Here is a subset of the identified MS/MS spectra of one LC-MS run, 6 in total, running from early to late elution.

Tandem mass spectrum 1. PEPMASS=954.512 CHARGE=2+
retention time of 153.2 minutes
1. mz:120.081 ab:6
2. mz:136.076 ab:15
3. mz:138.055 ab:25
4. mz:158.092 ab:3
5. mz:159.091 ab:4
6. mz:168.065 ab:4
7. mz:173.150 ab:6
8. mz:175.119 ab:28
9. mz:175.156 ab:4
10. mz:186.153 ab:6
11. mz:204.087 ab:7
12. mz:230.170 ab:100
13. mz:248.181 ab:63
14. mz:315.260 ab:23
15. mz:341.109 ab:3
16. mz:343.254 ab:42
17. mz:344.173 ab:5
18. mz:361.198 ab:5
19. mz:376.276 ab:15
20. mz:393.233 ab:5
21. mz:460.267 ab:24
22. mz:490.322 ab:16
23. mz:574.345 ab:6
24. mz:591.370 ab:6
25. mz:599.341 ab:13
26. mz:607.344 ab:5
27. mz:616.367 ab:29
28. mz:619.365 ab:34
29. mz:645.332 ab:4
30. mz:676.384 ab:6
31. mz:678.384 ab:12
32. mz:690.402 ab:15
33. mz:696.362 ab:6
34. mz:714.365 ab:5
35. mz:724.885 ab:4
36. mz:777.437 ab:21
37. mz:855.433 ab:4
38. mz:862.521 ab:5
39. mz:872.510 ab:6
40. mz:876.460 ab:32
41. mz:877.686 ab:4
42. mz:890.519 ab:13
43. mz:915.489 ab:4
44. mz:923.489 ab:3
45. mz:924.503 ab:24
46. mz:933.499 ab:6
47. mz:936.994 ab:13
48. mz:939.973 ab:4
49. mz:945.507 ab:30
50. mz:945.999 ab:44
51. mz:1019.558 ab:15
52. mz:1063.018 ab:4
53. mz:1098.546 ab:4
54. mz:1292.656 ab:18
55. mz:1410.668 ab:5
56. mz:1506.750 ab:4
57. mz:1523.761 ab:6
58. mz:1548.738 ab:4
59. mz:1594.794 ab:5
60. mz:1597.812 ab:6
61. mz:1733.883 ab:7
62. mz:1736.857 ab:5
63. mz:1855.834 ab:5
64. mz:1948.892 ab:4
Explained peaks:
y1 175.119
y2 361.198
y3 460.267
y4 616.367
y11²⁺ 645.332
b1 343.254
b2 490.322
b3 619.365
b4 690.402
b5 777.437
b6 890.519
b7 1019.558
b10 1292.656
b11²⁺ 724.885
y1-NH3 158.092
y2-NH3 344.173
y4-NH3 599.341
y5-NH3 714.365
y13-NH3 1548.738
b6-H2O 872.510
a1 315.260
a3 591.370
a6 862.521
parent-H2O²⁺ 945.507
parent-NH3²⁺ 945.999
immonium F 120.081
immonium W 159.091
cleaved tag 230.170
Best hit: [+229.1629]-LFEASIETGDRVWR, confident, 99%

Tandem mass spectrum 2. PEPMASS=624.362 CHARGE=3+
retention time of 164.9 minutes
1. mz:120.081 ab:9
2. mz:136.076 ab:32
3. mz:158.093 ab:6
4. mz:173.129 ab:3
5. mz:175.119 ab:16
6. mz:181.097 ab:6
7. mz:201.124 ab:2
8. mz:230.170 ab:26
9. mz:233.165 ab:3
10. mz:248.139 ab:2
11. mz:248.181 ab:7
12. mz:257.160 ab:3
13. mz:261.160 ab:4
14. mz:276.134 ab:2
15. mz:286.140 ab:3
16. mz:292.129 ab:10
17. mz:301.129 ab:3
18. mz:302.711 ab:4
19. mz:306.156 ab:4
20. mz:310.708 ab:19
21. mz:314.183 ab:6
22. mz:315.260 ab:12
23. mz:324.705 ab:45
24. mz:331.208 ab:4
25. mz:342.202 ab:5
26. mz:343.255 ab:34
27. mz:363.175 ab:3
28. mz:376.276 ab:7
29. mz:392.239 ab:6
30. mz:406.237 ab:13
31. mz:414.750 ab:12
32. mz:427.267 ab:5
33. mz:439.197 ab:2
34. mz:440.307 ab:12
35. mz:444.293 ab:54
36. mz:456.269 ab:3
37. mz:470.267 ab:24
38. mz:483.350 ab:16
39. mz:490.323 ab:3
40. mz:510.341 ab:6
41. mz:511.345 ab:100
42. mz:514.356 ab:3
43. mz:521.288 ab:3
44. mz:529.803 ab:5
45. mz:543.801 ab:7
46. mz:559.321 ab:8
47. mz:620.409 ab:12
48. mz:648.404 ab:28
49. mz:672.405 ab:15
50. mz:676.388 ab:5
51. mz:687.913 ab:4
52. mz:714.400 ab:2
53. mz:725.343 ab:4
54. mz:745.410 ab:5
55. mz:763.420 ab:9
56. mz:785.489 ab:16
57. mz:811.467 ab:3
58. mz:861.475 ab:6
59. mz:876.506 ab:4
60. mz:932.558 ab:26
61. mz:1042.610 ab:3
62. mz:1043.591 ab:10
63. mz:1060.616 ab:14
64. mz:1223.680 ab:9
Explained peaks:
y1 175.119
y3 331.208
y4 444.293
y5 559.321
y6 672.405
y7 785.489
y8 932.558
y9 1060.616
y10 1223.680
b1 343.255
b2 440.307
b3 511.345
b4 648.404
b4²⁺ 324.705
b5 811.467
b5²⁺ 406.237
b6²⁺ 470.267
b7²⁺ 543.801
b10²⁺ 714.400
y1-NH3 158.093
y2-NH3 257.160
y3-NH3 314.183
y4-NH3 427.267
y9-H2O 1042.610
y9-NH3 1043.591
a1 315.260
a3 483.350
a4 620.409
internal-FL-CO 233.165
internal-QF-CO 248.139
internal-FL 261.160
internal-QF 276.134
internal-DLG 286.140
internal-YQ 292.129
internal-HY 301.129
internal-PAH 306.156
internal-LLD 342.202
internal-YQF 439.197
immonium F 120.081
immonium Y 136.076
cleaved tag 230.170
Best hit: [+229.1629]-LPAHYQFLLDLGVR, confident, 99%

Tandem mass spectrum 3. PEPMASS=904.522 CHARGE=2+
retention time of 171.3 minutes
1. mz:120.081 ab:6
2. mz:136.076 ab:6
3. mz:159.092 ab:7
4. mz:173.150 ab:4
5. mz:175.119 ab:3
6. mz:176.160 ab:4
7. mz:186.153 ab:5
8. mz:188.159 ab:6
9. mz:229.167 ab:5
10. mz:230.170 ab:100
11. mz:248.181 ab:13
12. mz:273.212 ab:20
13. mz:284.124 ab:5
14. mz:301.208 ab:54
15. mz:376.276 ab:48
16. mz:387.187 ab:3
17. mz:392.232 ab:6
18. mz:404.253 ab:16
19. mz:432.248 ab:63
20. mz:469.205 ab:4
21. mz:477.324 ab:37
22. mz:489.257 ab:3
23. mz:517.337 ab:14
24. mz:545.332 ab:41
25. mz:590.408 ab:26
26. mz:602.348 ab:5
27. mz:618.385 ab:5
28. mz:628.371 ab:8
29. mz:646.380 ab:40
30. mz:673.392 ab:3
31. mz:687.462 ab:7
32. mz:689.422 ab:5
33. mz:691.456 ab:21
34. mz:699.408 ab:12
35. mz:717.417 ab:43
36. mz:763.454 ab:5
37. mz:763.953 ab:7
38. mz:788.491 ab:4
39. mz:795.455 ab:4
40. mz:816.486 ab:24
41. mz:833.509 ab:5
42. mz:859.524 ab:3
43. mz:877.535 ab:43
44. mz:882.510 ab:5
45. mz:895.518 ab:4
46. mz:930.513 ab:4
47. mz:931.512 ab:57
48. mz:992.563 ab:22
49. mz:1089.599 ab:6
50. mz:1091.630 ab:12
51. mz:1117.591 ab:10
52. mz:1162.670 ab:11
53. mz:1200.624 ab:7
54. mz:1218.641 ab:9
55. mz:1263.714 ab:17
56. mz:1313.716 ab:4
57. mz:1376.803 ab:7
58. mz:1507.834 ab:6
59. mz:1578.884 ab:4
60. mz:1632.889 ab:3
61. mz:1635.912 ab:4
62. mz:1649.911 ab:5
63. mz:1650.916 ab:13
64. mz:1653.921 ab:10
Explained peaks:
y1 376.276
y2 477.324
y3 590.408
y4 691.456
y5 877.535
y6 992.563
y7 1091.630
y8 1162.670
y9 1263.714
y10 1376.803
y11 1507.834
b1 301.208
b2 432.248
b3 545.332
b4 646.380
b5 717.417
b6 816.486
b7 931.512
b8 1117.591
b9 1218.641
y5-H2O 859.524
b4-H2O 628.371
b5-H2O 699.408
b9-H2O 1200.624
b10-H2O 1313.716
a1 273.212
a2 404.253
a3 517.337
a4 618.385
a5 689.422
a6 788.491
a8 1089.599
parent-H2O²⁺ 895.518
internal-TAVD 387.187
immonium W 159.092
cleaved tag 230.170
Best hit: [+229.1629]-AMLTAVDWTLTK[+229.1629], confident, 99%

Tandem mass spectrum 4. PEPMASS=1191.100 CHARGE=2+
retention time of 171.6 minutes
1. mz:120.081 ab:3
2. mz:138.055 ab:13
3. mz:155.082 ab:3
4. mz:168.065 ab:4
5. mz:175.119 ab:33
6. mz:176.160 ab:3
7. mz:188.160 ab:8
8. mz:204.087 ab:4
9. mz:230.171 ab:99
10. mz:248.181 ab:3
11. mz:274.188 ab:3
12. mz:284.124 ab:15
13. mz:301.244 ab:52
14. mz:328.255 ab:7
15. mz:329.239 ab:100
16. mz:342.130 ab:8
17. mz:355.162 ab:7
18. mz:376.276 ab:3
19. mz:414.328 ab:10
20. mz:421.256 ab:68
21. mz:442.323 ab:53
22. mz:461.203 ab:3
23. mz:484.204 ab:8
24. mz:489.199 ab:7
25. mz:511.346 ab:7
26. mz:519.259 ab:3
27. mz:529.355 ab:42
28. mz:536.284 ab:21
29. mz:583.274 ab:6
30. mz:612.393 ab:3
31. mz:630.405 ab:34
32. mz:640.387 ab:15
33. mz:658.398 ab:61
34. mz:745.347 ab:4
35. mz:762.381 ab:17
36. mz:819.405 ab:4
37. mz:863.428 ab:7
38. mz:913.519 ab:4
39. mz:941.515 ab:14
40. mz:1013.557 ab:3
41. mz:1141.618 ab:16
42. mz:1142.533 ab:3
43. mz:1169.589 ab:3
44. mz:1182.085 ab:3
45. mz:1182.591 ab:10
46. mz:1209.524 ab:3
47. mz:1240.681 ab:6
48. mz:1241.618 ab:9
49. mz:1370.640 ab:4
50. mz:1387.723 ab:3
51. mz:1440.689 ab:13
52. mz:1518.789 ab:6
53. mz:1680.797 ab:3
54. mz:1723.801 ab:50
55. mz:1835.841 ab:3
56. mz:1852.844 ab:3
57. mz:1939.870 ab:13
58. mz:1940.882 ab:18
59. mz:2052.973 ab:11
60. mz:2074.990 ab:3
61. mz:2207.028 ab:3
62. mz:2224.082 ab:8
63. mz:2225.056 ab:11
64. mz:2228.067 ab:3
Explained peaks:
y1 175.119
y2 274.188
y3 421.256
y4 536.284
y6 762.381
y7 863.428
y12 1440.689
y15 1723.801
y16 1852.844
y17 1939.870
y18 2052.973
b1 329.239
b2 442.323
b3 529.355
b4 658.398
b7 941.515
b11 1387.723
y4-NH3 519.259
y6-NH3 745.347
b3-H2O 511.346
b4-H2O 640.387
a1 301.244
a2 414.328
a4 630.405
a7 913.519
parent-H2O²⁺ 1182.085
parent-NH3²⁺ 1182.591
internal-PG 155.082
internal-EPG 284.124
internal-PED 342.130
internal-PGEA 355.162
internal-PGEAE 484.204
internal-PEDF 489.199
internal-PGEAEV 583.274
immonium F 120.081
cleaved tag 230.171
y17 13C 1940.882
Best hit: [+229.1629]-VISEPGEAEVFMTPEDFVR, confident, 99%

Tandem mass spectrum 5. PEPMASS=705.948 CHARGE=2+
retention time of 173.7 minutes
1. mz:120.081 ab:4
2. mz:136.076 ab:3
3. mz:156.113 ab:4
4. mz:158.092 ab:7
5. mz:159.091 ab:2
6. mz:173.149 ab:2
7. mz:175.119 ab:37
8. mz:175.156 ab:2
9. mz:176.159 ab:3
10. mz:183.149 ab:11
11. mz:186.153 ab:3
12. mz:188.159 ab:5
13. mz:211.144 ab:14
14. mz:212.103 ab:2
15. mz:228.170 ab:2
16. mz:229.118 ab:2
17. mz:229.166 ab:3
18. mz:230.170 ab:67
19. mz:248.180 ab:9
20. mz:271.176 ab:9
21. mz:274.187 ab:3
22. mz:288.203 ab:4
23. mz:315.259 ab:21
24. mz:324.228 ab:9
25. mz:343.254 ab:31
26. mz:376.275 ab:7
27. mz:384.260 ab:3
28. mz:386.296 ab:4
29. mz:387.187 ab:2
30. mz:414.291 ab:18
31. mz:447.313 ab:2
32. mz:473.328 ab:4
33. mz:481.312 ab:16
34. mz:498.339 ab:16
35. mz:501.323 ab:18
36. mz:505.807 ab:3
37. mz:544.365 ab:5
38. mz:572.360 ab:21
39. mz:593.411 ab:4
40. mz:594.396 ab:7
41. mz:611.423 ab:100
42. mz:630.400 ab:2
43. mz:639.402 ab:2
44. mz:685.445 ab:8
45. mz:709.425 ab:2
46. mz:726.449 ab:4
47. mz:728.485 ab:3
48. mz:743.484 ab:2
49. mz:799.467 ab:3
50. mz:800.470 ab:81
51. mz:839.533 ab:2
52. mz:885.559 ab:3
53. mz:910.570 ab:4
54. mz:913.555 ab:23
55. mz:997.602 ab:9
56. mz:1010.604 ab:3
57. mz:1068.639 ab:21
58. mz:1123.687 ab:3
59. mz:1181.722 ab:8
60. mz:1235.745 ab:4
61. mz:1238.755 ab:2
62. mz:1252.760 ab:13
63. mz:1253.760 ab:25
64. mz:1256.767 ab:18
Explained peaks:
y1 175.119
y2 288.203
y4 498.339
y5 611.423
y6 726.449
y7 839.533
y8 910.570
y9 997.602
y10 1068.639
b1 343.254
b2 414.291
b3 501.323
b4 572.360
b5 685.445
b6 800.470
b7 913.555
b8 1010.604
b9 1123.687
y1-NH3 158.092
y2-NH3 271.176
y3-NH3 384.260
y4-NH3 481.312
y5-NH3 594.396
y6-NH3 709.425
a1 315.259
a2 386.296
a3 473.328
a4 544.365
a7 885.559
internal-LP-CO 183.149
internal-LP 211.144
internal-LD 229.118
internal-LPL 324.228
internal-SALD 387.187
cleaved tag 230.170
Best hit: [+229.1629]-LASALDLPLLR, confident, 99%

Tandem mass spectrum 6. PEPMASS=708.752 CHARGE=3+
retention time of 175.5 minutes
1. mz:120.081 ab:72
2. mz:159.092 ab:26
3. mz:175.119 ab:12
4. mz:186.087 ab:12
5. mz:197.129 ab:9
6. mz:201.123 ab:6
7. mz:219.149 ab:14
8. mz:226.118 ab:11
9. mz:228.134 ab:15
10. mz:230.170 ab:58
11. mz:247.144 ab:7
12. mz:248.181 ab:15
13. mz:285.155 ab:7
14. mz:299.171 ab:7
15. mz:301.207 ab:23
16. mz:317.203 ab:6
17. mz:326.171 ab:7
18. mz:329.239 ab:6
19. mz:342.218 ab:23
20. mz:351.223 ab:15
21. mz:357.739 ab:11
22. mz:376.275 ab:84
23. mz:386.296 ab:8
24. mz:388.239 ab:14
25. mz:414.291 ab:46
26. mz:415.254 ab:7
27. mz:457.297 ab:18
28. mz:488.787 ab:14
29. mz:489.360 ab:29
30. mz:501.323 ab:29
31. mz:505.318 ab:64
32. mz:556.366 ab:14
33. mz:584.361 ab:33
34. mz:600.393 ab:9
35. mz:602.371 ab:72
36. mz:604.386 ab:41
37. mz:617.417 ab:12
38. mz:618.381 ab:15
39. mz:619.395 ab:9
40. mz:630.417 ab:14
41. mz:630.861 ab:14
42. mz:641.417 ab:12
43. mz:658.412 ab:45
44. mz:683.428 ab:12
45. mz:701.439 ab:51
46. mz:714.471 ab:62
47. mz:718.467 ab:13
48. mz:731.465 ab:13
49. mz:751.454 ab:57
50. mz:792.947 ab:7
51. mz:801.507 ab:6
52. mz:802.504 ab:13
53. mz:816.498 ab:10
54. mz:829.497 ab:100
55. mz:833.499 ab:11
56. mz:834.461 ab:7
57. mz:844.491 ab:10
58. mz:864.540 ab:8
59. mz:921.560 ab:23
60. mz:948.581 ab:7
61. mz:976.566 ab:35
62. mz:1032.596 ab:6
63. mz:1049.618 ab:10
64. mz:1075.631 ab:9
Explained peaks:
y1 376.275
y2 505.318
y3 604.386
y4 751.454
y5 864.540
y6 921.560
y7 1049.618
b1 317.203
b2 388.239
b3 501.323
b4 602.371
b5 701.439
b6 829.497
b7 976.566
b8 1075.631
y7-NH3 1032.596
b4-H2O 584.361
b5-H2O 683.428
a6 801.507
internal-QG 186.087
internal-TV 201.123
internal-FV-CO 219.149
internal-VQ 228.134
internal-FV 247.144
internal-VQG 285.155
internal-QGI 299.171
immonium F 120.081
cleaved tag 230.170
Best hit: [+229.1629]-SALTVQFVQGIFVEK[+229.1629], confident, 99%

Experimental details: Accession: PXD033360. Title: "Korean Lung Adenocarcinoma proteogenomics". This sample is of Homo sapiens origin. Recorded for this sample: material: lung tissue; clinical group: never-smoker lung adenocarcinoma without EGFR or ALK alteration; extract: tryptic peptides, high-pH reversed-phase fraction, global proteome; fraction: 24. The enzyme used for digestion was trypsin. Instrument: Q Exactive (fragmentation by HCD).